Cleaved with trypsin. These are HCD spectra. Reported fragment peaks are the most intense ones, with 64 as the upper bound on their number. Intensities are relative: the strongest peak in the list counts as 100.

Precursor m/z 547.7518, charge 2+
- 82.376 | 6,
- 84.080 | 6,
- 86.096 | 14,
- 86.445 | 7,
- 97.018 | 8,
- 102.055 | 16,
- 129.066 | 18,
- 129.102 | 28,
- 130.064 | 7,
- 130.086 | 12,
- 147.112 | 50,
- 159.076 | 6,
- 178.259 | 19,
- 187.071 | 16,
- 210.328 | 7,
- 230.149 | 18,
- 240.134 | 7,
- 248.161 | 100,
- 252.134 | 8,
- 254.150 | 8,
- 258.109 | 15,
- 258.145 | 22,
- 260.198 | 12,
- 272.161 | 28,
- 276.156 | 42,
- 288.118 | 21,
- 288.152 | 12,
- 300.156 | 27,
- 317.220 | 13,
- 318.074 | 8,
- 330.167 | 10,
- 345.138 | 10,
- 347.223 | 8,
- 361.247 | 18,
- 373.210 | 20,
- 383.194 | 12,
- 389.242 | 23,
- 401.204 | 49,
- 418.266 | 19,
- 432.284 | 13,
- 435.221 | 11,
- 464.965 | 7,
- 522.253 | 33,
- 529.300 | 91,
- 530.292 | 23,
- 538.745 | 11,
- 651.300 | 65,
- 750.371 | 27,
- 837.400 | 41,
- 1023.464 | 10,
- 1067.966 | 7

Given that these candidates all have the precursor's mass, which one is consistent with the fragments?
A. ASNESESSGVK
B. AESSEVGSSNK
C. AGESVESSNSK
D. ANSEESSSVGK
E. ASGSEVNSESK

Answer: C
b and y ions with a match: 3 for A, 4 for B, 10 for C, 2 for D and 3 for E.

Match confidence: 99%
Explained peaks:
y6+	651.300
y1+	147.112
y8+	837.400
y5+	522.253
y1-H2O+	129.102
y7+	750.371
b2+	129.066
imm. E	102.055
b3+	258.109
y1-NH3+	130.086
y4+	435.221
precursor-H2O++	538.745
y10+	1023.464
b4+	345.138
imm. K-NH3	84.080